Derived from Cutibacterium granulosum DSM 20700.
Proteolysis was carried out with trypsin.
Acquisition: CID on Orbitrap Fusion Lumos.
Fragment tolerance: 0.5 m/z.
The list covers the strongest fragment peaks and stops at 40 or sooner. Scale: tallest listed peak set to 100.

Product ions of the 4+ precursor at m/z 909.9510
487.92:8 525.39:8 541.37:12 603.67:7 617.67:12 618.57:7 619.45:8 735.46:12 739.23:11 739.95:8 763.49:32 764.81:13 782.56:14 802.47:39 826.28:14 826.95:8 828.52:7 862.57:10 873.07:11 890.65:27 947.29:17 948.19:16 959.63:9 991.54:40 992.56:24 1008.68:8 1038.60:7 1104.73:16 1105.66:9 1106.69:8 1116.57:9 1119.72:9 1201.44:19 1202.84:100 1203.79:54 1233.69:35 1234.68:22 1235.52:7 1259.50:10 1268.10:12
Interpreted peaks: 782.56 -> y(15)^2, 890.65 -> y(17)^2 +ES, 947.29 -> y(18)^2 +I, 1202.84 -> y(23)^2, 802.47 -> y(23)^3, 541.37 -> b(5), 862.57 -> b(8) +TGY, 991.54 -> b(9) +E, 1104.73 -> b(10) +I, 1233.69 -> b(11) +E, 617.67 -> b(11)^2, 873.07 -> b(16)^2, 1268.10 -> b(24)^2, 992.56 -> b(9) isotope, 1105.66 -> b(10) isotope, 1234.68 -> b(11) isotope
Matches: {"KLAEVTGYEIEPADDLIESSSDN(+0.98)GAYITVHSAIK": "75%"}